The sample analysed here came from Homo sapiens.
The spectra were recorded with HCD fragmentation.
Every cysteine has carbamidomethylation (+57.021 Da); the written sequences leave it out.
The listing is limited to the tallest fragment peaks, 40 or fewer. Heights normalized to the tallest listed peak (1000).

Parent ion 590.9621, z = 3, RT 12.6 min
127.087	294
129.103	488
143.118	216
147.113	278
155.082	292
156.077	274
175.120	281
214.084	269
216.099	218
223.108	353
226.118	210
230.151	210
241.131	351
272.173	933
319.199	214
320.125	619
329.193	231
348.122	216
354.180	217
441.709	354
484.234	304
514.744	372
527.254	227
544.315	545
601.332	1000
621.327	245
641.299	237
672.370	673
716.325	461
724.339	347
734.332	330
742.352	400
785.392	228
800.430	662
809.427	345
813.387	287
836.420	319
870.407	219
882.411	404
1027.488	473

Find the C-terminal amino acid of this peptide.
That is lysine (K).

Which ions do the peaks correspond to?
internal PG-CO at 127.087; y1-H2O at 129.103; y1 at 147.113; internal PG at 155.082; internal GGT at 216.099; internal AGP at 226.118; y2-H2O at 230.151; b2-NH3 at 241.131; y3 at 319.199; b10-H2O^2 at 441.709; b12^2 at 514.744; b5 at 527.254; y6 at 544.315; y7 at 601.332; b7 at 641.299; y8 at 672.370; b8-H2O at 724.339; b8 at 742.352; a9 at 785.392; y10 at 800.430; b9 at 813.387; b10-H2O at 882.411

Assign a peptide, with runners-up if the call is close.
TRPGDGGTASAGAAGPGAATK, very high

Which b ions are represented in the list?
b5, b7, b8, b9 and b12.

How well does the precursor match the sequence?
The expected m/z is 590.9625, making the error -0.7 ppm.